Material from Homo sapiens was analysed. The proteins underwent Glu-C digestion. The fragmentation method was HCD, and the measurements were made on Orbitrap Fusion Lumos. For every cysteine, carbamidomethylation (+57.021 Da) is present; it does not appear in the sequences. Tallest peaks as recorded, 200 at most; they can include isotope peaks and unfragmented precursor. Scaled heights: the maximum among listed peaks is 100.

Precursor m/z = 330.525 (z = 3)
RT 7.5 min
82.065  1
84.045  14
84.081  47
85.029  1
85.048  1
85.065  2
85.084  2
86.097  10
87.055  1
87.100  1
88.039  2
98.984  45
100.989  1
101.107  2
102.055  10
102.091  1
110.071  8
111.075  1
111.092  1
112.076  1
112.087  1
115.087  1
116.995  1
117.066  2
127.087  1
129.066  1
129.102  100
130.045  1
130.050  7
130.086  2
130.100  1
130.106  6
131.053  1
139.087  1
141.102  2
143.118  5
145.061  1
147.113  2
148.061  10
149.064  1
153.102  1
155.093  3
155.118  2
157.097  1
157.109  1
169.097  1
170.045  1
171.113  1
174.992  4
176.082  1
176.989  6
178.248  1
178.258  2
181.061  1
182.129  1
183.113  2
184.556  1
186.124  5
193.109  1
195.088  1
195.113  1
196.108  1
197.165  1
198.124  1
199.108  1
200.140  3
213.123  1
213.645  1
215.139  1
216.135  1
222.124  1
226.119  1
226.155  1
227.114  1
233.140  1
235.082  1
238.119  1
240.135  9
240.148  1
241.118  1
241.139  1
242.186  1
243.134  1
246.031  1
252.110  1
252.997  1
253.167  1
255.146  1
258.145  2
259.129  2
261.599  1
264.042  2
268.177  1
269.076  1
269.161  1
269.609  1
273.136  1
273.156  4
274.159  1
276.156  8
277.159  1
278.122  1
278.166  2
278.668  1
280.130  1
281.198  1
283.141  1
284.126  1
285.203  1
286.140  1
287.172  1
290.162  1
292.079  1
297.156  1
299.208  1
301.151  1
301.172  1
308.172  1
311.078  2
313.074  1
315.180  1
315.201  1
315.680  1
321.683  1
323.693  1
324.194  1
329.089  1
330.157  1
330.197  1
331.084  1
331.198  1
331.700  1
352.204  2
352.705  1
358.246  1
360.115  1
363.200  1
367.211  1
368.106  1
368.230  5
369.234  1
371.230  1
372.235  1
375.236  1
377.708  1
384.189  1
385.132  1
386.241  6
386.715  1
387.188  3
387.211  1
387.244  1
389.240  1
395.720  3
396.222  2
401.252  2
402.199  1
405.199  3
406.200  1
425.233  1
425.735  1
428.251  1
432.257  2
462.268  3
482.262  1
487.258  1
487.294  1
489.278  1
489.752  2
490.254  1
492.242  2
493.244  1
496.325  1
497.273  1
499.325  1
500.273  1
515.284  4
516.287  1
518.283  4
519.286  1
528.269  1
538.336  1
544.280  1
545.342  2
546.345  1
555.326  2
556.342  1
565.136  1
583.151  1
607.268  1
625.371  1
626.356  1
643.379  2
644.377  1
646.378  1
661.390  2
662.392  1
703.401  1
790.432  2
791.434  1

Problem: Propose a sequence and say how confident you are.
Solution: AKSGKLEKE, probability 98%

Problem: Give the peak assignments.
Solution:
84.045 → immonium E-H2O
84.081 → immonium K-NH3
85.048 → immonium E-H2O isotope
86.097 → immonium L/I
87.100 → immonium L/I isotope
101.107 → immonium K
102.055 → immonium E
130.050 → y1-H2O
148.061 → y1
149.064 → y1 isotope
182.129 → b2-H2O
183.113 → b2-NH3
200.140 → b2
258.145 → y2-H2O
259.129 → y2-NH3
269.161 → b3-H2O
276.156 → y2
277.159 → y2 isotope
287.172 → b3
315.180 → y5-NH3(2+)
315.680 → y5-NH3(2+) isotope
323.693 → y5(2+)
324.194 → y5(2+) isotope
352.204 → y6(2+)
352.705 → y6(2+) isotope
386.715 → y7-H2O(2+)
387.188 → y3-H2O
387.211 → y7-NH3(2+)
395.720 → y7(2+)
396.222 → y7(2+) isotope
405.199 → y3
406.200 → y3 isotope
500.273 → y4-H2O
518.283 → y4
519.286 → y4 isotope
646.378 → y5
703.401 → y6
790.432 → y7
791.434 → y7 isotope

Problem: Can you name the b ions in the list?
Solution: b2 and b3.

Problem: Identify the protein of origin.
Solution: Probable ATP-dependent RNA helicase DDX27 (DDX27, Q96GQ7), residues 104 to 112.

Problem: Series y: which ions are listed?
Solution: y1, y2, y3, y4, y5, y6 and y7.